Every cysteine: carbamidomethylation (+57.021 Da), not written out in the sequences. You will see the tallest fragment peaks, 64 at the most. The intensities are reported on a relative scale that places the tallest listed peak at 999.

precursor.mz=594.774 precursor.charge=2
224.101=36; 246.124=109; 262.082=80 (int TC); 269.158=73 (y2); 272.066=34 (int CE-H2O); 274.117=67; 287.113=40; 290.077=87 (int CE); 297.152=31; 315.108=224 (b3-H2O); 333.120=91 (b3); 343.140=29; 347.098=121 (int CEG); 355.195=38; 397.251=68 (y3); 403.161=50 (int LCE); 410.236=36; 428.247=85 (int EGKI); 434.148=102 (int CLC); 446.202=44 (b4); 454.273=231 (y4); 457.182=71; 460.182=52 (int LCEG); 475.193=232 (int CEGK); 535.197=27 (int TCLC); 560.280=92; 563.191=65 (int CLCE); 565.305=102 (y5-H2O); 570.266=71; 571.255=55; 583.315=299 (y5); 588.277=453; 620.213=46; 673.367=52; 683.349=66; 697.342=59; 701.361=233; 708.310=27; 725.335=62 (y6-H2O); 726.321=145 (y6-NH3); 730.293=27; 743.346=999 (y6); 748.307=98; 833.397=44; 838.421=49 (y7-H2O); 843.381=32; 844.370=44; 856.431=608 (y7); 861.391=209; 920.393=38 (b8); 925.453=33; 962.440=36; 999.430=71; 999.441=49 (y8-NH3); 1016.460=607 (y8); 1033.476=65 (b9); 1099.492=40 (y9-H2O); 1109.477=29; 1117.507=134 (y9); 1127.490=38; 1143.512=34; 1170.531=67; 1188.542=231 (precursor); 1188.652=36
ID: ATCLCEGKIH, probability 99%
PTMs: only the fixed ones
Molecular formula: C48H81N15O16S2
Calculated mass: 1187.5427 Da
Protein: Cysteine-rich secretory protein 1 (Crisp1, Q03401)
Protein positions: 235-244
Observed mass: 1187.533 Da
Order not shown by the fragments: none

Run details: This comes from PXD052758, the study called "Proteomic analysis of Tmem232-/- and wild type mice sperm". The sample was prepared from Mus musculus. Sample conditions: material: sperm from caudal epididymis; time: 8 weeks old; multiplexed genotypes: Tmem232 knockout and wild type. The digesting enzyme was trypsin. What were the spectra measured on? timsTOF Pro. The software merged each recognised isotope cluster into one peak at charge 1.